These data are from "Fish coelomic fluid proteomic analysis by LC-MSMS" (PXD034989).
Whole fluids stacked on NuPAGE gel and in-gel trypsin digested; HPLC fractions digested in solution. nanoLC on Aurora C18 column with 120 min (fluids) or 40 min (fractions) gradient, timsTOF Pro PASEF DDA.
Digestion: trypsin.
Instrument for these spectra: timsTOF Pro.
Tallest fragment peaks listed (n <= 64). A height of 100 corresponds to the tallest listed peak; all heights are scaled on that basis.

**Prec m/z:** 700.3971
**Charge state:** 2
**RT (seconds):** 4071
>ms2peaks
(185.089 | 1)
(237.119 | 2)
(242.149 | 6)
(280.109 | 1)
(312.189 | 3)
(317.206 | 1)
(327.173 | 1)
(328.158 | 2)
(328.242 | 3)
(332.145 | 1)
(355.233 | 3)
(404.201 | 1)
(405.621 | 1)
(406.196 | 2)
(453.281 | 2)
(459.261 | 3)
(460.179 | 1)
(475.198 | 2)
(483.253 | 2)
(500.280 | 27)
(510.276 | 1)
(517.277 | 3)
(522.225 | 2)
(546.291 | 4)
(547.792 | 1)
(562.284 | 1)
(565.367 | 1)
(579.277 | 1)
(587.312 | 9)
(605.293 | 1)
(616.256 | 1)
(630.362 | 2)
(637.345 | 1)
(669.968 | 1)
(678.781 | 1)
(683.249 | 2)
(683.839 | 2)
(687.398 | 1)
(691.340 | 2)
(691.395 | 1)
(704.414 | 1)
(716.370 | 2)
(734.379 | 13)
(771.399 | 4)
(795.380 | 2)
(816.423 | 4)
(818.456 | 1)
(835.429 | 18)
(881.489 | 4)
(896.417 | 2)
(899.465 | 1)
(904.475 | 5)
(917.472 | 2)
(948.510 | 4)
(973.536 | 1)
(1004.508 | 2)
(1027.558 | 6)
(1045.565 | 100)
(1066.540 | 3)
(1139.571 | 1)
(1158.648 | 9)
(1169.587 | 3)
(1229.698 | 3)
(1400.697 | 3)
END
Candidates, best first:
1. AVALPLTFSPGAQK | secure, 99%
Mods: none | Formula: C65H106N16O18
Assignments: {"b3": 242.15, "internal PLT": 312.19, "b4": 355.23, "internal PLTF": 459.26, "y5-NH3": 483.25, "y5": 500.28, "internal PLTFS": 546.29, "b6": 565.37, "y6": 587.31, "parent-H2O 2+": 691.40, "y7-H2O": 716.37, "y7": 734.38, "y8": 835.43, "y9": 948.51, "y10-H2O": 1027.56, "y10": 1045.57, "y11": 1158.65}
Likely interfering peptide: TETYSWLLC(cam)PK/2 at m/z 699.34, with b3 332.15, y4 517.28, y5 630.36, y8 1066.54